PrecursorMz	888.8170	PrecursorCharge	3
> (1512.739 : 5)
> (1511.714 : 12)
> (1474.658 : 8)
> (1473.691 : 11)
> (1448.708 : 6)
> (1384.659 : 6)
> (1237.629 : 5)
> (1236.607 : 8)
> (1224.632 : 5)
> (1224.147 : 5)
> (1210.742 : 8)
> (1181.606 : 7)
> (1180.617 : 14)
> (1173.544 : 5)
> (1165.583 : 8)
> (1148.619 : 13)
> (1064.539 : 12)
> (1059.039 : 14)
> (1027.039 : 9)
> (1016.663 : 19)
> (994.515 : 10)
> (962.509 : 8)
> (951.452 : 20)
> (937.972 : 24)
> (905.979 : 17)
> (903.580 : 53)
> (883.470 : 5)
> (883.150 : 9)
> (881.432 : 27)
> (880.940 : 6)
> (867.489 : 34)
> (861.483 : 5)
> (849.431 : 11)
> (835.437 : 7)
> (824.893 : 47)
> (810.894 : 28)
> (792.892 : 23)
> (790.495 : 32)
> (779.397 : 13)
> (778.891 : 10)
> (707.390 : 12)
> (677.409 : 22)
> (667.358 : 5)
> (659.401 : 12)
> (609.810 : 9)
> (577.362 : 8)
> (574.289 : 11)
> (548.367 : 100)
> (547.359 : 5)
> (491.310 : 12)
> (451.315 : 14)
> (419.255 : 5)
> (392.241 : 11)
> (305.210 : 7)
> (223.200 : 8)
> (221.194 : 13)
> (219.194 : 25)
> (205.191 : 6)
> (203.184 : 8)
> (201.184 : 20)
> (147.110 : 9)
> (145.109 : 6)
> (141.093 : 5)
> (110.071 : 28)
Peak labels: 451.32 y1+ +K[+304.2054], 548.37 y2+ +P, 677.41 y3+ +Q[+0.9840], 790.50 y4+ +L, 903.58 y5+ +L, 1016.66 y6+ +I, 577.36 y7++ +H, 1210.74 y8+ +G, 392.24 b1+ +[+304.2054]-S, 491.31 b2+ +V, 707.39 b4+ +TD, 951.45 b6+ +ED, 1064.54 b7+ +L, 1165.58 b8+ +T, 1236.61 b9+ +A, 1511.71 b12+ +M[+15.9949]AG, 824.89 b13++ +H, 881.43 b14++ +I, 937.97 b15++ +L, 994.52 b16++ +L, 1059.04 b17++ +Q[+0.9840], 659.40 y3-H2O+, 883.15 parent-NH3+++, 110.07 immonium H, 305.21 intact tag
Top candidate: [+304.2054]-SVTDEDLTAM[+15.9949]AGHILLQ[+0.9840]PK[+304.2054], confident, 99%
PTMs: an iTRAQ 8-plex tag on the N-terminus, oxidation on M10, deamidation on Q17 and an iTRAQ 8-plex tag on K19
Theoretical neutral mass: 2663.4301 Da
Cleavages seen: 15 of 18
Protein: Photosystem II extrinsic protein V (psbV, A0T0C6)
Protein positions: 132-150
Protein's organism: Phaeodactylum tricornutum
Measured neutral mass: 2663.429 Da

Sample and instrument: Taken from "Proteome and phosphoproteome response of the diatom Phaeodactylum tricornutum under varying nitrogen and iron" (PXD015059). The sample was sourced from Phaeodactylum tricornutum. Recorded for this sample: material: cells. The protein sample was treated with trypsin for digestion. Acquisition was done on LTQ Orbitrap Velos.